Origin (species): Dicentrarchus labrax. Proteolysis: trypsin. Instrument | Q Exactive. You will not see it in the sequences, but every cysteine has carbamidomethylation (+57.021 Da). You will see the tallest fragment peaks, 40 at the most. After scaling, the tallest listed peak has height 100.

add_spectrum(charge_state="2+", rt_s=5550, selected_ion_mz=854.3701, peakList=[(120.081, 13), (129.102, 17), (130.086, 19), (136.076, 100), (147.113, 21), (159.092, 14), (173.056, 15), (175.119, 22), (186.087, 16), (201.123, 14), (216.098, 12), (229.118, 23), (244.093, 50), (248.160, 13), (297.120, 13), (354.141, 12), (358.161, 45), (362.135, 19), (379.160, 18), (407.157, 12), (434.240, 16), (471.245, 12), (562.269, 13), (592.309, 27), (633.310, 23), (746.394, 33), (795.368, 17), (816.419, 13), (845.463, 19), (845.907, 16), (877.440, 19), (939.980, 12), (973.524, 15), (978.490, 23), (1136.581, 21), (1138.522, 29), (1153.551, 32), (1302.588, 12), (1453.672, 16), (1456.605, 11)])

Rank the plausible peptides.
GDAYYCTGDISAWTK
ID confidence: 0.99
Other candidates: nothing close

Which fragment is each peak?
129.102 is y1-H2O | 130.086 is y1-NH3 | 136.076 is imm. Y | 147.113 is y1 | 159.092 is imm. W | 173.056 is b2 | 201.123 is int IS | 216.098 is a3 | 229.118 is int DI | 244.093 is b3 | 248.160 is y2 | 379.160 is a4 | 407.157 is b4 | 434.240 is y3 | 592.309 is y5 | 877.440 is y8 | 978.490 is y9 | 1138.522 is y10